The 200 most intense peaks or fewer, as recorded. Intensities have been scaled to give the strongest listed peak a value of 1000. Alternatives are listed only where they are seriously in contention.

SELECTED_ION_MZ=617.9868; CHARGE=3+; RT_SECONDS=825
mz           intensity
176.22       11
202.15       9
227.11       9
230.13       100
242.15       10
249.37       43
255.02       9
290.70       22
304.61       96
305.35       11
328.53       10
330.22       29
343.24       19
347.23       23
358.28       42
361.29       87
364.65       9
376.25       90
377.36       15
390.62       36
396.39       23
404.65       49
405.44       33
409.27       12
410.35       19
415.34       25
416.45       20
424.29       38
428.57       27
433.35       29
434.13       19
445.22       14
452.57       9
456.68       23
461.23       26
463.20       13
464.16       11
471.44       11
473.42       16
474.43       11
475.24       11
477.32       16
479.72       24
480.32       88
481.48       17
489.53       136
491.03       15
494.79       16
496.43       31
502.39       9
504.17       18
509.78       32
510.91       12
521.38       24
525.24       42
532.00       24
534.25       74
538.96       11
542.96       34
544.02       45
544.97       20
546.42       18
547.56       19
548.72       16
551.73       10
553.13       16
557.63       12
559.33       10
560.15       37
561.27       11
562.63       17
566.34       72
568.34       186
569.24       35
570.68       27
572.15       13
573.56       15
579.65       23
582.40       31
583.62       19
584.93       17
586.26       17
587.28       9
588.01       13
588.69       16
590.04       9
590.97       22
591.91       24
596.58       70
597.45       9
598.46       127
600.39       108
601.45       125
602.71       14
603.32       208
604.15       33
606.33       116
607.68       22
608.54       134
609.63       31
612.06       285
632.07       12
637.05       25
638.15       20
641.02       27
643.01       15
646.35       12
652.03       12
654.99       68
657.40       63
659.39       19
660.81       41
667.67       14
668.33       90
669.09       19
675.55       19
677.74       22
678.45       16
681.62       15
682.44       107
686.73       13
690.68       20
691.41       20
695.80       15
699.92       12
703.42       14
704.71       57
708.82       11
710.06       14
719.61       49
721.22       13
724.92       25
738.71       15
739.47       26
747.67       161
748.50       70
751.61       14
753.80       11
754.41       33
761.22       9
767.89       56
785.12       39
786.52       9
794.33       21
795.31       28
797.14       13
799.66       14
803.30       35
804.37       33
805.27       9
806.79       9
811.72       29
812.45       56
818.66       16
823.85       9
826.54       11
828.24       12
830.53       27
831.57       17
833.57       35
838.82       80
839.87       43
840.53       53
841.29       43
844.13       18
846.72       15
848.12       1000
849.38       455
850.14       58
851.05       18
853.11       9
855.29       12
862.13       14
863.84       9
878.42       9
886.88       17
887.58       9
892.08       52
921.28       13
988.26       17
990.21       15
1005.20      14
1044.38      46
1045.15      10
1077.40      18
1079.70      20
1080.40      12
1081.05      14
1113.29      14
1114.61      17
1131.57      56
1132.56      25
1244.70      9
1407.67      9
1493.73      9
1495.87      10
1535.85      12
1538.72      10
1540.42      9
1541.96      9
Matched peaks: 415.34 y4, 657.40 y6 +LE, 1044.38 y10, 1131.57 y11 +S, 566.34 y11^2, 480.32 b2 +(+229.16)-LH, 608.54 b3 +Q, 304.61 b3^2, 361.29 b4^2 +L, 534.25 b8^2, 598.46 b9^2 +Q, 654.99 b10^2 +L, 719.61 b11^2 +E, 849.38 b14^2 +STA, 612.06 p-H2O^3, 481.48 b2 isotope, 609.63 b3 isotope, 1132.56 y11 isotope
Best candidate: (+229.16)-LHQLSGSDQLESTAH
Probability correct: 99%
Not ruled out: none found
Mods: a TMT 6/10/11-plex tag on the N-terminus
Monoisotopic mass: 1850.9325 Da
Share of listed intensity explained: 23%
Cleavages seen: 9 of 14
Source protein: C-Jun-amino-terminal kinase-interacting protein 4 (SPAG9, O60271)
Residues: 179-193
Species: Homo sapiens
Observed mass: 1850.939 Da
Order not shown by the fragments: L1-H2, G6-D8, S12-A14

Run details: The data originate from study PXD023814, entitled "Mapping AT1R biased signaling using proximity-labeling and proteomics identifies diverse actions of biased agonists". The sample is from Homo sapiens. The sample: material: cells (streptavidin-enriched proximity-labeled proteins); genotype: doxycycline-inducible AT1R-APEX overexpression; extract: biotin-streptavidin enrichment; method: TMT multiplexed labeling, Orbitrap. Proteolytic enzyme: trypsin. Fragmentation method: CID. Fragments were measured at unit resolution, so match them within 0.5 m/z.